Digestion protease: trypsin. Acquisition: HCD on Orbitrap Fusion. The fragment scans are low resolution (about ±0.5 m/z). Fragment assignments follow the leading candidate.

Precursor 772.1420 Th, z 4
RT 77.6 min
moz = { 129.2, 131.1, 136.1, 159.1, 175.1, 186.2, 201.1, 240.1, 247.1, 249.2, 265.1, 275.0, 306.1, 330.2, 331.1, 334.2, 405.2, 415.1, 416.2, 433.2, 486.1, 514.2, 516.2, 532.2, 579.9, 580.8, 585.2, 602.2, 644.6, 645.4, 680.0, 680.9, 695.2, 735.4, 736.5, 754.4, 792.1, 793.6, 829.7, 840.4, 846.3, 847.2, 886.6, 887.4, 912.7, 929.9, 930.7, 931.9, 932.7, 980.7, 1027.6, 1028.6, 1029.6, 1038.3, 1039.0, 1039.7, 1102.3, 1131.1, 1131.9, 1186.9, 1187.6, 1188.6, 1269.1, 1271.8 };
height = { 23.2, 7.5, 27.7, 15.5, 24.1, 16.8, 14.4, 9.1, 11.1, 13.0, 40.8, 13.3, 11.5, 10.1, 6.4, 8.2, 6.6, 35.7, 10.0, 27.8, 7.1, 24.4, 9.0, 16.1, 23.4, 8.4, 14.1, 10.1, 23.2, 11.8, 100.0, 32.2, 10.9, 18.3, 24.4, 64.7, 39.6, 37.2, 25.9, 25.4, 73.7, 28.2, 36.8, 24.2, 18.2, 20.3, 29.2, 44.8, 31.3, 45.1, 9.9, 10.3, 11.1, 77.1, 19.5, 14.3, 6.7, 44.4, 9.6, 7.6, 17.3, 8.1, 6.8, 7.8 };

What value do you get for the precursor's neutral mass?
It is 3084.539 Da, since (m/z − 1.00728) × 4 gives that value.

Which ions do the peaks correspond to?
136.1 Y immonium, 175.1 y1, 265.1 a2, 275.0 b2-H2O, 330.2 y6^2+, 433.2 b4-H2O, 532.2 b5-H2O, 579.9 y11^2+, 602.2 y5, 644.6 y12^2+, 680.0 y13^2+, 695.2 b6-H2O, 735.4 y21^3+, 736.5 y14^2+, 754.4 y22^3+, 792.1 y23^3+, 793.6 y15^2+, 846.3 y24^3+, 886.6 y17^2+, 929.9 y18^2+, 931.9 y27^3+, 980.7 y19^2+, 1038.3 y20^2+, 1102.3 y21^2+, 1131.1 y22^2+, 1186.9 y23^2+, 1269.1 y24^2+

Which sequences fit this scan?
EYGTVYLGKDTSGENIAESLVAEGLASRR - 0.99

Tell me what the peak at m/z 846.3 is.
The annotation at m/z 846.3 is y24^3+, which stands for the last 24 residues (YLGKDTSGENIAESLVAEGLASRR), charge 3+.

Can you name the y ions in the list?
y1, y5, y6, y11, y12, y13, y14, y15, y17, y18, y19, y20, y21, y22, y23, y24 and y27.

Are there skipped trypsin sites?
2 missed: after K9 and R28.

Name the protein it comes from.
Staphylococcal nuclease domain-containing protein (snd1.L, A0A8J0ULR2), residues 104 to 132; it is shared, with other genes numbering 1.